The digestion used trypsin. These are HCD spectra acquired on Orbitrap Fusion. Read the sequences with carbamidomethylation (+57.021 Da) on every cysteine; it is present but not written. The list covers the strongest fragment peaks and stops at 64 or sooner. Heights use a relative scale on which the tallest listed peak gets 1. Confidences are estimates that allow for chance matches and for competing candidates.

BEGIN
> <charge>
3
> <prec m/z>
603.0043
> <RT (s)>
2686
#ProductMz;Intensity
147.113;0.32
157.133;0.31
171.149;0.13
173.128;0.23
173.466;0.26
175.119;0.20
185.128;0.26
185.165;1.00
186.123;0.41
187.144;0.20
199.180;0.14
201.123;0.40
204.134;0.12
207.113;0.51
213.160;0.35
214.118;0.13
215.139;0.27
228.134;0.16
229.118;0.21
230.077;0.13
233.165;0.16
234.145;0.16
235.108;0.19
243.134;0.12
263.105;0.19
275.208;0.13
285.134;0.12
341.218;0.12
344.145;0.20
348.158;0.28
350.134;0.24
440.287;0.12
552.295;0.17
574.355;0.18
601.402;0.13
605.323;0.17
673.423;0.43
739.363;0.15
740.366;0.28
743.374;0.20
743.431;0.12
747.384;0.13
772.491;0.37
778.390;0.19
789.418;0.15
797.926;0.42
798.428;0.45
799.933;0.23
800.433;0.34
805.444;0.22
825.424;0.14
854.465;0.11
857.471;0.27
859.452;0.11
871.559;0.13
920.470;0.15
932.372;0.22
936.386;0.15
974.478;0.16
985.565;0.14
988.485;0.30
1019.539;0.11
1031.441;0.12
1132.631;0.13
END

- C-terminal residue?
  Lysine, symbol K.

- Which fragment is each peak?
  y1 +K at 147.113, y2 +K at 275.208, y6 at 743.431, y7 +N at 857.471, y8 +K at 985.565, y9 +F at 1132.631, y13++ at 797.926, y14++ +I at 854.465, b2 +VI at 213.160, y13-NH3++ at 789.418, a2 at 185.165, AYD internal at 350.134, y13++ M+1 at 798.428

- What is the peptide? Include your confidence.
  VIAYDIFKNPELEKK [0.99]

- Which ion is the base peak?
  m/z 185.165: a2, the first 2 residues (VI), charge 1+, minus CO.

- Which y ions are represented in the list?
  y1, y2, y6, y7, y8, y9, y13 and y14.